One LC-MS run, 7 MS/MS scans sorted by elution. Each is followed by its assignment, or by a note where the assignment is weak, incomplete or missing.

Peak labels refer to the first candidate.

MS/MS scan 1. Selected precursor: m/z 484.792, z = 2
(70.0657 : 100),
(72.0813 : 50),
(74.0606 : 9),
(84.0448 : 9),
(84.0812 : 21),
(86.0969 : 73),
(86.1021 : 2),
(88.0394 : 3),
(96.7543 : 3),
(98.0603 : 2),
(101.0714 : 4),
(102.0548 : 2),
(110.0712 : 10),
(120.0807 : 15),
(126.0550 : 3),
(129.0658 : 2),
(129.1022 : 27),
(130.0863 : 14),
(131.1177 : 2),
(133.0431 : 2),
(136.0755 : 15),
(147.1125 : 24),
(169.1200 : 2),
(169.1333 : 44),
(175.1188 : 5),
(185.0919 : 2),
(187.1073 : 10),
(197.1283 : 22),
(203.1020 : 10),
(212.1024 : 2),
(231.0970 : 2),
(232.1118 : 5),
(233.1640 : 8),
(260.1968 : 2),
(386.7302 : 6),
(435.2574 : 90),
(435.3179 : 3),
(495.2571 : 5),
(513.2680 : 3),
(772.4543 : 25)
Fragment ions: 147.1125 -> y(1) +K | 260.1968 -> y(2) +L | 772.4543 -> y(7) | 386.7302 -> y(7)^2 | 435.2574 -> y(8)^2 +P | 197.1283 -> b(2) +VP | 129.1022 -> y(1)-H2O | 130.0863 -> y(1)-NH3 | 169.1333 -> a(2) | 212.1024 -> PN internal | 513.2680 -> PNTSL internal | 70.0657 -> imm(P) | 72.0813 -> imm(V) | 74.0606 -> imm(T) | 84.0812 -> imm(K-NH3) | 86.0969 -> imm(L/I)
Best hit: VPPNTSLLK 45%

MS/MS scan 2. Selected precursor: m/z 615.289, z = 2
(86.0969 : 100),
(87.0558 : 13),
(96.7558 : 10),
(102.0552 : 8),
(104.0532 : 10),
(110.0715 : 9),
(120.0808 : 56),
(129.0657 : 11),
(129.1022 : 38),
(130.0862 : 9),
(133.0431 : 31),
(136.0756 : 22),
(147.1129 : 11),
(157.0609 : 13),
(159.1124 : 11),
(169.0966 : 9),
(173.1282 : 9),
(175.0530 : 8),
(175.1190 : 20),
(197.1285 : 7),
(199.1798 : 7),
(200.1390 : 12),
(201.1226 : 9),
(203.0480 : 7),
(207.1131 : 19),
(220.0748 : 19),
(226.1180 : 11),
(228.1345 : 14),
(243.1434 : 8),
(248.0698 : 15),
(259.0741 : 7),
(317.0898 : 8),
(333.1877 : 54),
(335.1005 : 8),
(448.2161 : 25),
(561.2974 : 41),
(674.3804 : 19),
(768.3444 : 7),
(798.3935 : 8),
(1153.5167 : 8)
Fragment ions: none
Best hit: no peptide assigned
A peptide near this m/z would explain some peaks: C[+57.0215]SSLNKGDC[+57.0215]FILDTGR [z=3] - 175.1190 -> y(1) | 248.0698 -> b(2) | 333.1877 -> y(3) | 335.1005 -> b(3) | 448.2161 -> y(4) | 561.2974 -> y(5) | 674.3804 -> y(6)

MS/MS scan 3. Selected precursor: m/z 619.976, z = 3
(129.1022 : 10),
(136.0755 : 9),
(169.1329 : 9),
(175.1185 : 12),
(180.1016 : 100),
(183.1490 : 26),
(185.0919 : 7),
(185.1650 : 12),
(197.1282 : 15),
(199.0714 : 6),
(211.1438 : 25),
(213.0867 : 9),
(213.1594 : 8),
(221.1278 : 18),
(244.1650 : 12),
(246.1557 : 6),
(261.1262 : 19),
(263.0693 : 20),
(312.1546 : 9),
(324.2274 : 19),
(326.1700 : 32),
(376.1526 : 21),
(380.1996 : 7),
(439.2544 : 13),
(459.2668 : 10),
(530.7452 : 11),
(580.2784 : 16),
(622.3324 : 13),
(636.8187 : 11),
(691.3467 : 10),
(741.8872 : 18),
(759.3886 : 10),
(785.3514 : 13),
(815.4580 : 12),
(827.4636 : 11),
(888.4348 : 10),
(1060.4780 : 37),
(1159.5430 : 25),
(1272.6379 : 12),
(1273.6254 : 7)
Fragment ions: none
Best hit: no confident match

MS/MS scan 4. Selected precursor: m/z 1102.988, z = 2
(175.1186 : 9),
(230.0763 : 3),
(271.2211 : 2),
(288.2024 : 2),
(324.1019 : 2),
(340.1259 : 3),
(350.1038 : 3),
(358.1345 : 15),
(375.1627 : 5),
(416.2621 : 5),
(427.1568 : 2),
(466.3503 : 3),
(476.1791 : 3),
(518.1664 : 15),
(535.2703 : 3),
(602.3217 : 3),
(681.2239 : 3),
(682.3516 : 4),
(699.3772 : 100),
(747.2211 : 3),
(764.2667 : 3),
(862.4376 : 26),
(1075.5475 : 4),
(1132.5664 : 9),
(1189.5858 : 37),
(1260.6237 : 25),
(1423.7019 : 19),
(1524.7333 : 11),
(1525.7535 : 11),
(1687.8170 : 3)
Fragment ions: none
Best hit: none found

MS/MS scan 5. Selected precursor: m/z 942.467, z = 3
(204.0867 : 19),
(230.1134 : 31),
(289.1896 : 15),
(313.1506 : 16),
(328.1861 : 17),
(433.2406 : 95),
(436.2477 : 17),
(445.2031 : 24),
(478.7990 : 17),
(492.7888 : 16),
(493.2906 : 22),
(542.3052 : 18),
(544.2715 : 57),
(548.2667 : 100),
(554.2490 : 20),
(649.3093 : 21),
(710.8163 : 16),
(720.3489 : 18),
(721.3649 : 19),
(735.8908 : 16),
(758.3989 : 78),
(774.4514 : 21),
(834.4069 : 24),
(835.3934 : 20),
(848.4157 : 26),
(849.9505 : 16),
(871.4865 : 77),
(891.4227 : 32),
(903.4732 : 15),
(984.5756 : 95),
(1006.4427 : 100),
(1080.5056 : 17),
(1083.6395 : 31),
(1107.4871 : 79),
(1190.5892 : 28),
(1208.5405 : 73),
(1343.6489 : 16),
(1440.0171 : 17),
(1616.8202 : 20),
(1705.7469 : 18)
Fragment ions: none
Best hit: none found

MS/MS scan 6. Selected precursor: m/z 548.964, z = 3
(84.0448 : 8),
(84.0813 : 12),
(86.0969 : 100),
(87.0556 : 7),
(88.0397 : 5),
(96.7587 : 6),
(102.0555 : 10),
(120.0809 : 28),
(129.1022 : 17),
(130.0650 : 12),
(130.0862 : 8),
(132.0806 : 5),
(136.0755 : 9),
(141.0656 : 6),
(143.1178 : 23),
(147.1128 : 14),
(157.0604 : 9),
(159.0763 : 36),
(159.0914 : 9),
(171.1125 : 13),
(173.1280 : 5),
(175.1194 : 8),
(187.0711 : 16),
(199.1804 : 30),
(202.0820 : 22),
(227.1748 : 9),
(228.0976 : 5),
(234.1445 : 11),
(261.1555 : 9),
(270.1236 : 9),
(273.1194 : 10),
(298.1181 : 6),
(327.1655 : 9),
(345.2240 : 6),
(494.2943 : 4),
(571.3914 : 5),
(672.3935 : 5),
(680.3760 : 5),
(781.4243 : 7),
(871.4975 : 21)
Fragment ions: 147.1128 -> y(1) +K | 202.0820 -> b(2) +SN | 273.1194 -> b(3) +A | 129.1022 -> y(1)-H2O | 130.0862 -> y(1)-NH3 | 84.0813 -> imm(K-NH3) | 86.0969 -> imm(L/I) | 87.0556 -> imm(N) | 120.0809 -> imm(F)
Best hit: SNAVNSLTSGVAHLFK 35%

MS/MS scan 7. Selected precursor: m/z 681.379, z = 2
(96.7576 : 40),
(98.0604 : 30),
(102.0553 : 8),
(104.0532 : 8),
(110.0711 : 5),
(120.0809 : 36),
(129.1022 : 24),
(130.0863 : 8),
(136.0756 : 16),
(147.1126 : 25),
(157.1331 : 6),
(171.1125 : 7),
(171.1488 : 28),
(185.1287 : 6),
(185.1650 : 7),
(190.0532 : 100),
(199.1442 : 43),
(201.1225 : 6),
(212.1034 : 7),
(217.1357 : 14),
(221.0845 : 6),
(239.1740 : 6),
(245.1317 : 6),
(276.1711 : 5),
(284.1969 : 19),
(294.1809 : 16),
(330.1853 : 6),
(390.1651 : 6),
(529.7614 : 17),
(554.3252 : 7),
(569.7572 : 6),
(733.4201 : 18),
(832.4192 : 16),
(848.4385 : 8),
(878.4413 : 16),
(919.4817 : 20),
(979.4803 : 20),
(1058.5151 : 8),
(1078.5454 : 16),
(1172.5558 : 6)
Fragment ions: none
Best hit: no peptide assigned

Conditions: Sample origin: Trichoplax sp. H2. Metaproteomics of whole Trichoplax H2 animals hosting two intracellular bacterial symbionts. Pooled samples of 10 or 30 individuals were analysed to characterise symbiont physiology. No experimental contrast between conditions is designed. Recorded for this sample: material: whole animals. The digesting enzyme was trypsin. Setup: Q Exactive, HCD.